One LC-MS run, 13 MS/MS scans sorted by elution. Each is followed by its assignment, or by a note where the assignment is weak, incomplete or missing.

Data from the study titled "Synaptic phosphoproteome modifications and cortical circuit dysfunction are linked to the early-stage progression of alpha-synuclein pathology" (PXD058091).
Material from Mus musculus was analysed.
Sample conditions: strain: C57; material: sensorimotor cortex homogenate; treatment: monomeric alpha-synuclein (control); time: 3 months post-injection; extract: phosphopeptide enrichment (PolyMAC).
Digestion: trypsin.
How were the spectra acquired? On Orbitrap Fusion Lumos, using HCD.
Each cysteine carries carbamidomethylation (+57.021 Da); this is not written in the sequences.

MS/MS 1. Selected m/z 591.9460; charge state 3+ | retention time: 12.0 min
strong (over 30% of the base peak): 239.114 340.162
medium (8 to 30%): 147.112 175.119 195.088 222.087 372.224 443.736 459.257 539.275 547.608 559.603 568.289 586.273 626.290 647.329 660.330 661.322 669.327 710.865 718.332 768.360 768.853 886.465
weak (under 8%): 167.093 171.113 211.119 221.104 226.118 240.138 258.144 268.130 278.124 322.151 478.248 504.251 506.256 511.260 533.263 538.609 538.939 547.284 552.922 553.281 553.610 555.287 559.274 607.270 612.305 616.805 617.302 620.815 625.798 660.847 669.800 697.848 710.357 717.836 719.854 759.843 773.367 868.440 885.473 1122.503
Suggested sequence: THTPSPTS(ph)PKSNSPQK
Confidence in the match: fair, 80%
Next best: THTPS(ph)PTSPKSNSPQK - speculative, 10%; THTPSPT(ph)SPKSNSPQK - speculative, 5%
Localization is not certain.
Fragment ions (best match): 147.112 -> y(1), 372.224 -> y(3), 459.257 -> y(4), 660.330 -> y(6), 885.473 -> y(8), 625.798 -> y(11)++, 717.836 -> y(13)++, 768.360 -> y(14)++, 239.114 -> b(2), 340.162 -> b(3), 258.144 -> y(2)-NH3, 555.287 -> y(5)-H2O, 759.843 -> y(14)-NH3++, 221.104 -> b(2)-H2O, 322.151 -> b(3)-H2O, 211.119 -> a(2), 586.273 -> precursor-NH3+++, 226.118 -> internal PQ

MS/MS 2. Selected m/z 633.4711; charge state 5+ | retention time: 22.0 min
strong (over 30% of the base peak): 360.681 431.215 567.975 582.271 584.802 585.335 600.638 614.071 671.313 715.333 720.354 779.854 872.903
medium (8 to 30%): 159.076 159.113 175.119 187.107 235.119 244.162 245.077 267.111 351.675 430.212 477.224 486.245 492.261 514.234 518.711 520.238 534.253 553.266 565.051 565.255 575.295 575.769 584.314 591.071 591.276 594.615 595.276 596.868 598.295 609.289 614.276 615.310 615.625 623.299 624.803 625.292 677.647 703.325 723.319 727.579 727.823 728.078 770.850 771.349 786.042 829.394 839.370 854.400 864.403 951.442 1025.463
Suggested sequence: SAS(ph)QERS(ph)LDEGVSVEGEKEHEPHSSHR
Confidence in the match: fair, 70%
Next best: S(ph)AS(ph)QERSLDEGVSVEGEKEHEPHSSHR - speculative, 10%; S(ph)ASQERS(ph)LDEGVSVEGEKEHEPHSSHR - speculative, 10%; another sequence or form - speculative, 10%
Localization is not certain.
Fragment ions (best match): 175.119 -> y(1), 486.245 -> y(4), 623.299 -> y(5), 720.354 -> y(6), 360.681 -> y(6)++, 715.333 -> y(12)++, 477.224 -> y(12)+++, 779.854 -> y(13)++, 520.238 -> y(13)+++, 829.394 -> y(14)++, 553.266 -> y(14)+++, 872.903 -> y(15)++, 582.271 -> y(15)+++, 159.076 -> b(2), 703.325 -> y(6)-NH3, 351.675 -> y(6)-H2O++, 770.850 -> y(13)-H2O++, 518.711 -> b(9)-H3PO4++, 159.113 -> internal VS-CO, 187.107 -> internal VS, 235.119 -> internal PH, 245.077 -> internal DE, 267.111 -> internal EH, 771.349 -> y(13)-H2O++ isotope

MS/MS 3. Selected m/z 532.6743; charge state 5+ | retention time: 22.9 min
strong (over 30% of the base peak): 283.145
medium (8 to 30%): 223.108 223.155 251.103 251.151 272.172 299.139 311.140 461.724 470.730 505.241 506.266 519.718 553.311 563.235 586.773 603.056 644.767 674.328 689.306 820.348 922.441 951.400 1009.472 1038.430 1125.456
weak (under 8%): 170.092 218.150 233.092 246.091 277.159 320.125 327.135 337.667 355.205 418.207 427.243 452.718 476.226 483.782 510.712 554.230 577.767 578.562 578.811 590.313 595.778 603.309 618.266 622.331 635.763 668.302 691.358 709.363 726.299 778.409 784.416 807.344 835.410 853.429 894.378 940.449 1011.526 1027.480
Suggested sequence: HLPGS(ph)PSIRTPEKPAPGSATGKHEK
Confidence in the match: tentative, 40%
Next best: HLPGSPSIRT(ph)PEKPAPGSATGKHEK - speculative, 10%; HLPGSPS(ph)IRTPEKPAPGSATGKHEK - speculative, 5%; another sequence or form - tentative, 45%
Localization is not certain.
Fragment ions (best match): 1011.526 -> y(10), 506.266 -> y(10)++, 590.313 -> y(12)++, 251.151 -> b(2), 668.302 -> b(12)-NH3++, 223.155 -> a(2)

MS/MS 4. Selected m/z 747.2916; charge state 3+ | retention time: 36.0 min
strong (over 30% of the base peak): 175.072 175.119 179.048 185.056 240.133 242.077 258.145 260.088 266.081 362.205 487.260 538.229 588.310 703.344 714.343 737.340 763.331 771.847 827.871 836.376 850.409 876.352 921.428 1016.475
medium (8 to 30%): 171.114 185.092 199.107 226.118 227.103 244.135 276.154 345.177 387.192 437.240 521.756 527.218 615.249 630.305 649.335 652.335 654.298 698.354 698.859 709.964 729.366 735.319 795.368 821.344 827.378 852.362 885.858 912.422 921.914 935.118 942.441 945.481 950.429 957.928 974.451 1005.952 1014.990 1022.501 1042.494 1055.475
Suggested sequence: DSGLEDGRES(ph)PS(ph)FDTPSQR
Confidence in the match: good, 90%
Next best: none found
Fragment ions: 175.119 -> y(1), 487.260 -> y(4), 244.135 -> y(4)++, 588.310 -> y(5), 850.409 -> y(7), 260.088 -> b(3), 1016.475 -> y(9)-H3PO4, 763.331 -> y(13)-H3PO4++, 185.056 -> b(2)-H2O, 242.077 -> b(3)-H2O, 175.072 -> a(2), 240.133 -> internal SGL-H2O, 258.145 -> internal SGL

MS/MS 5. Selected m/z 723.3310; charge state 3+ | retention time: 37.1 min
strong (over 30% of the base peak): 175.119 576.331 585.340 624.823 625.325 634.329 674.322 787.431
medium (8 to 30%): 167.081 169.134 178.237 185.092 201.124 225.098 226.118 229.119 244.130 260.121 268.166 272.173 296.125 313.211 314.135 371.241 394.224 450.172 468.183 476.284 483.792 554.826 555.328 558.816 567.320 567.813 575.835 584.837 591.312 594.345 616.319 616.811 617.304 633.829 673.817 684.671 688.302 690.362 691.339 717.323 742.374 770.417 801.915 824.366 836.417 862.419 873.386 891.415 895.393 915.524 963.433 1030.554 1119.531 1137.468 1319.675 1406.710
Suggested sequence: HSSSS(ph)PVSGTMDKPVDLSTR
Confidence in the match: good, 85%
Next best: HSSS(ph)SPVSGTMDKPVDLSTR - speculative, 5%; HSS(ph)SSPVSGTMDKPVDLSTR - speculative, 5%
Localization is not certain.
Fragment ions (best match): 175.119 -> y(1), 476.284 -> y(4), 591.312 -> y(5), 787.431 -> y(7), 394.224 -> y(7)++, 915.524 -> y(8), 1030.554 -> y(9), 1319.675 -> y(12), 1406.710 -> y(13), 801.915 -> y(15)++, 225.098 -> b(2), 770.417 -> y(7)-NH3, 836.417 -> y(16)-H3PO4++, 963.433 -> y(18)-H2O++, 468.183 -> b(5)-H3PO4, 717.323 -> precursor-H2O+++, 226.118 -> internal VSG-H2O, 244.130 -> internal VSG

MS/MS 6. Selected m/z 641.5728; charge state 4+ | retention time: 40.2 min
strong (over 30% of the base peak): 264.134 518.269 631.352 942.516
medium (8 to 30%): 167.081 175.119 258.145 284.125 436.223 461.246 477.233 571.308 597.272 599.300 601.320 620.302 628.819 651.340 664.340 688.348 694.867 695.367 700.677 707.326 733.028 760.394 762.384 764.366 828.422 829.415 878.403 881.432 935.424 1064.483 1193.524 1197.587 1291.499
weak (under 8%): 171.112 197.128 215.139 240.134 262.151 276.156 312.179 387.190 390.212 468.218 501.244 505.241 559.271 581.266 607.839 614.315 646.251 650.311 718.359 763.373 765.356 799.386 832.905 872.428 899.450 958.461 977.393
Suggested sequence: EKETATLNCQSSGSKPAAQLTWR
Confidence in the match: good, 90%
Next best: none found
Fragment ions: 175.119 -> y(1), 942.516 -> y(8), 607.839 -> y(11)++, 694.867 -> y(13)++, 258.145 -> b(2), 387.190 -> b(3), 559.271 -> b(5), 240.134 -> b(2)-H2O, 695.367 -> y(13)++ isotope

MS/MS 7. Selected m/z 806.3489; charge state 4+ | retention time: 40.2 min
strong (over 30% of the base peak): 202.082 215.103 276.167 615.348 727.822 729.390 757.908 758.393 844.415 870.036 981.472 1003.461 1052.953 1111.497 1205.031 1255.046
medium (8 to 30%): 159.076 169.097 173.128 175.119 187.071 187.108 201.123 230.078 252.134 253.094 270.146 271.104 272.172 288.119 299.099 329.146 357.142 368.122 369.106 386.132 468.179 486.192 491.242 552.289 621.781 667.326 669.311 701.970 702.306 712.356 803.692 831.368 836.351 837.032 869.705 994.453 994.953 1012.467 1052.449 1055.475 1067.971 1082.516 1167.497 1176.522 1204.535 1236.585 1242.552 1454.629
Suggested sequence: VDNSSLTGESEPQTRS(ph)PDCTHDNPLETR
Confidence in the match: fair, 80%
Next best: VDNSSLTGESEPQT(ph)RSPDCTHDNPLETR - speculative, 15%
Localization is not certain.
Fragment ions (best match): 175.119 -> y(1), 276.167 -> y(2), 615.348 -> y(5), 729.390 -> y(6), 844.415 -> y(7), 981.472 -> y(8), 491.242 -> y(8)++, 1082.516 -> y(9), 1242.552 -> y(10), 621.781 -> y(10)++, 1454.629 -> y(12), 727.822 -> y(12)++, 1052.449 -> y(17)++, 701.970 -> y(17)+++, 869.705 -> y(22)+++, 215.103 -> b(2), 329.146 -> b(3), 712.356 -> y(6)-NH3, 1003.461 -> y(17)-H3PO4++, 1111.497 -> y(19)-H3PO4++, 1204.535 -> y(21)-H3PO4++, 1255.046 -> y(22)-H3PO4++, 187.108 -> a(2), 159.076 -> internal TG, 173.128 -> internal SL-CO, 187.071 -> internal GE, 201.123 -> internal SL, 202.082 -> internal NS, 230.078 -> internal DN, 253.094 -> internal HD, 288.119 -> internal TGE, 702.306 -> y(17)+++ isotope, 870.036 -> y(22)+++ isotope, 1052.953 -> y(17)++ isotope, 1205.031 -> y(21)-H3PO4++ isotope

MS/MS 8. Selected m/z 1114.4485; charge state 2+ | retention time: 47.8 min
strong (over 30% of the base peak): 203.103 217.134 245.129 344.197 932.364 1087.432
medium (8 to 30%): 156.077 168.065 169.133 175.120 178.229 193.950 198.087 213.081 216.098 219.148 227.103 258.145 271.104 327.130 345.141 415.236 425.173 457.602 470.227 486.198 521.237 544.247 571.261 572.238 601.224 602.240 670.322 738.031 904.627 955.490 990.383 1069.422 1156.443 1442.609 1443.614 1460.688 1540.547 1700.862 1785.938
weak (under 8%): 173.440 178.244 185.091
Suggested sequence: QSEPFVASQS(ph)PPYEDGSADH
Confidence in the match: good, 95%
Next best: none found
Fragment ions: 156.077 -> y(1), 271.104 -> y(2), 486.198 -> y(5), 601.224 -> y(6), 990.383 -> y(9), 1087.432 -> y(10), 1540.547 -> y(14), 216.098 -> b(2), 345.141 -> b(3), 1069.422 -> y(10)-H2O, 1156.443 -> y(11)-H3PO4, 198.087 -> b(2)-H2O, 327.130 -> b(3)-H2O, 425.173 -> b(4)-NH3, 572.238 -> b(5)-NH3, 670.322 -> b(6)-H2O, 217.134 -> internal PF-CO, 227.103 -> internal EP, 245.129 -> internal PF, 258.145 -> internal VAS, 344.197 -> internal PFV, 415.236 -> internal PFVA

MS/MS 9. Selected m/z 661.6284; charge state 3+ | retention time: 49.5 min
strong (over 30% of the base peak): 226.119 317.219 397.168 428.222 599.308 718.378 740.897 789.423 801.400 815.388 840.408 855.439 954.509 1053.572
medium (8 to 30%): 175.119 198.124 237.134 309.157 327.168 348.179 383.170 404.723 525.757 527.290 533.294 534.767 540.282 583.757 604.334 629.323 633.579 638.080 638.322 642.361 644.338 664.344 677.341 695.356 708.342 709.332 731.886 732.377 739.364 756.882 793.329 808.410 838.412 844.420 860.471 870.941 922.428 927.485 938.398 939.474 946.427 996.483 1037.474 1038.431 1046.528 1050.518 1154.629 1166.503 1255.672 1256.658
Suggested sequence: S(ph)SPKSEIEVMSEPPEEK
Confidence in the match: tentative, 40%
Next best: SS(ph)PKSEIEVMSEPPEEK - speculative, 30%; SSPKS(ph)EIEVMSEPPEEK - speculative, 15%
Localization is not certain.
Fragment ions (best match): 599.308 -> y(5), 815.388 -> y(7), 946.427 -> y(8), 938.398 -> b(8), 1037.474 -> b(9), 840.408 -> b(8)-H3PO4, 939.474 -> b(9)-H3PO4

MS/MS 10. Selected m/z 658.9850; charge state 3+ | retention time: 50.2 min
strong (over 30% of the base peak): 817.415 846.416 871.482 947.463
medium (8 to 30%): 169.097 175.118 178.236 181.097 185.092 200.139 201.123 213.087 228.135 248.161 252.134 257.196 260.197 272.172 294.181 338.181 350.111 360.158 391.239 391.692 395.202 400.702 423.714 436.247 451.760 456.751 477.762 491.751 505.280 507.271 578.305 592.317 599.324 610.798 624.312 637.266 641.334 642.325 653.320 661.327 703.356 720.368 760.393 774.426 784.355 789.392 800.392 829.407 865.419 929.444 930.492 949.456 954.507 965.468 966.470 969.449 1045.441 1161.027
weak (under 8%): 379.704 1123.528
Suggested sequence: KKSPDFNLTGS(ph)QSNMLK
Confidence in the match: good, 95%
Next best: none found
Fragment ions: 260.197 -> y(2), 391.239 -> y(3), 505.280 -> y(4), 592.317 -> y(5), 720.368 -> y(6), 1045.441 -> y(9), 257.196 -> b(2), 817.415 -> b(7), 930.492 -> b(8), 703.356 -> y(6)-NH3, 789.392 -> y(7)-H3PO4, 395.202 -> y(7)-H3PO4++, 846.416 -> y(8)-H3PO4, 423.714 -> y(8)-H3PO4++, 947.463 -> y(9)-H3PO4, 661.327 -> y(12)-H3PO4++, 800.392 -> b(7)-NH3, 400.702 -> b(7)-NH3++, 456.751 -> b(8)-H2O++, 507.271 -> b(9)-H2O++, 784.355 -> b(14)-NH3++, 653.320 -> precursor-NH3+++, 185.092 -> internal SP, 200.139 -> internal NL-CO, 213.087 -> internal PD, 228.135 -> internal NL, 360.158 -> internal PDF

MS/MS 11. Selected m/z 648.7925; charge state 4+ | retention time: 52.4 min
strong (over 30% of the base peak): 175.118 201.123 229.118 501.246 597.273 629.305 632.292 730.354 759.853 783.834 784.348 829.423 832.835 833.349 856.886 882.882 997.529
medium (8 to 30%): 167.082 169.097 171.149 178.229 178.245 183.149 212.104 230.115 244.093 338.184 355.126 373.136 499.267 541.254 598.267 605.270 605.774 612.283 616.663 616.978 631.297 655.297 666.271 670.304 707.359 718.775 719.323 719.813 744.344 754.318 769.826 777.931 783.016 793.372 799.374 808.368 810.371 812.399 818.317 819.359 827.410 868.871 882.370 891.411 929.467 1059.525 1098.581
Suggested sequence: VEELDES(ph)RHMTQEVVTQYYR
Confidence in the match: tentative, 60%
Next best: VEELDESRHMT(ph)QEVVTQYYR - speculative, 35%
Localization is not certain.
Fragment ions (best match): 175.118 -> y(1), 338.184 -> y(2), 501.246 -> y(3), 629.305 -> y(4), 730.354 -> y(5), 829.423 -> y(6), 229.118 -> b(2), 832.835 -> b(13)++, 882.370 -> b(14)++, 612.283 -> y(4)-NH3, 812.399 -> y(6)-NH3, 719.323 -> b(12)-H3PO4++, 201.123 -> a(2), 212.104 -> internal TQ-H2O, 230.115 -> internal TQ

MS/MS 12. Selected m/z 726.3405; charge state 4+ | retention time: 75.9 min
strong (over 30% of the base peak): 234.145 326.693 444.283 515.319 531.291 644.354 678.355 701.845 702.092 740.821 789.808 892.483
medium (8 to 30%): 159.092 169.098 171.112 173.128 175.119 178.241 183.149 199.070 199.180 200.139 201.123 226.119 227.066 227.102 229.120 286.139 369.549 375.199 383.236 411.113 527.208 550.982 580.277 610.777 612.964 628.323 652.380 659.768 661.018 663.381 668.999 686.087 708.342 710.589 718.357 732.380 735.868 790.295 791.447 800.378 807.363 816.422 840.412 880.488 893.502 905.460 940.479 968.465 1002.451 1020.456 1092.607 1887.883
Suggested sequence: LM(ox)GQRES(ph)PAHDMEPFSIDLHAPLSK
Confidence in the match: good, 90%
Next best: none found
Fragment ions: 234.145 -> y(2), 444.283 -> y(4), 515.319 -> y(5), 652.380 -> y(6), 326.693 -> y(6)++, 383.236 -> y(7)++, 880.488 -> y(8), 612.964 -> y(16)+++, 668.999 -> y(18)+++, 659.768 -> b(11)++, 789.808 -> b(13)++, 800.378 -> b(7)-H3PO4, 968.465 -> b(9)-H3PO4, 610.777 -> b(11)-H3PO4++, 740.821 -> b(13)-H3PO4++, 1020.456 -> b(18)-H3PO4++, 701.845 -> precursor-H3PO4++++, 702.092 -> precursor-H3PO4++++ isotope

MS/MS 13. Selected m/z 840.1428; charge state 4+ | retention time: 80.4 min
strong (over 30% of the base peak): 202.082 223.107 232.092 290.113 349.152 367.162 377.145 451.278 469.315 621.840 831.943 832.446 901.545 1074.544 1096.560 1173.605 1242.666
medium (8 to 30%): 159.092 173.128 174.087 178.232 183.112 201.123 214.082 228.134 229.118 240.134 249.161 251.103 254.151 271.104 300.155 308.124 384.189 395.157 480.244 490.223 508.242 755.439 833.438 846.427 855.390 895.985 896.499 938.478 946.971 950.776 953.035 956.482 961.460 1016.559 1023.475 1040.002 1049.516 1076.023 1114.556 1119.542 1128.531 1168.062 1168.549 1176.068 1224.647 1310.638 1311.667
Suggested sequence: SGSYLNSSINSAWS(ph)EHSLDPEDIRDELKK
Confidence in the match: tentative, 55%
Next best: SGSYLNSSINSAWSEHS(ph)LDPEDIRDELKK - speculative, 30%
Localization is not certain.
Fragment ions (best match): 901.545 -> y(7), 451.278 -> y(7)++, 1242.666 -> y(10), 621.840 -> y(10)++, 950.776 -> y(24)+++, 232.092 -> b(3), 395.157 -> b(4), 508.242 -> b(5), 1023.475 -> b(10), 1224.647 -> y(10)-H2O, 946.971 -> y(16)-H3PO4++, 1040.002 -> y(17)-H3PO4++, 1176.068 -> y(20)-H3PO4++, 214.082 -> b(3)-H2O, 377.145 -> b(4)-H2O, 490.223 -> b(5)-H2O, 367.162 -> a(4), 480.244 -> a(5), 290.113 -> internal GSY-H2O, 308.124 -> internal GSY, 159.092 -> W immonium